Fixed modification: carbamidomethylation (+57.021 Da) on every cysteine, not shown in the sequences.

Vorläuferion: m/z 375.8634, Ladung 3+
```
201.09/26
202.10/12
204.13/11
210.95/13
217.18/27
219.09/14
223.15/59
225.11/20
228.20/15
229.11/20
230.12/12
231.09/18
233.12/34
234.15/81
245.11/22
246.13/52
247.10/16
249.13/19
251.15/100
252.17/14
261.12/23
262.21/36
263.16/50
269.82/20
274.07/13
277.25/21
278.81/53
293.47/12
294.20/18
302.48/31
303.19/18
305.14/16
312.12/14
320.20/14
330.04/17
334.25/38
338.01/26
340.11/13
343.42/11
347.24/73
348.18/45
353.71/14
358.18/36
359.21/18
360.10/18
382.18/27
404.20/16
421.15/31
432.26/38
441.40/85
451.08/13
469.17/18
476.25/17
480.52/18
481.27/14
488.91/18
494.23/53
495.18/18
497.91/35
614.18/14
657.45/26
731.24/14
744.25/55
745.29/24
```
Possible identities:
1) MLHSYFTVK (confident, 99%)
PTMs: none; Elemental formula: C53H80N12O13S; Mass error: -0.4 ppm; Intensity explained: 27%; From protein: IMPACT family member YvyE (yvyE, P32437); Protein's organism: Bacillus subtilis; Measured neutral mass: 1124.568 Da; Order not shown by the fragments: V8-K9
Ions assigned: y2-NH3+ = 229.11, b2+ = 245.11, y2+ = 246.13, y3+ = 347.24, b3+ = 382.18, y7++ = 441.40, b4+ = 469.17, y4+ = 494.23, y4+ isotope = 495.18, y8++ = 497.91, y6+ = 744.25, y6+ isotope = 745.29

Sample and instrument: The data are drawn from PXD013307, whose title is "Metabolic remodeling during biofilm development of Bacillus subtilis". The specimen is from Bacillus subtilis subsp. subtilis NCIB 3610 = ATCC 6051 = DSM 10. Recorded for this sample: strain: NCIB 3610; material: pellicle biofilm cells; time: 32 h. The proteins underwent trypsin digestion. The fragmentation method was HCD. Fragments were measured at unit resolution, so match them within 0.5 m/z.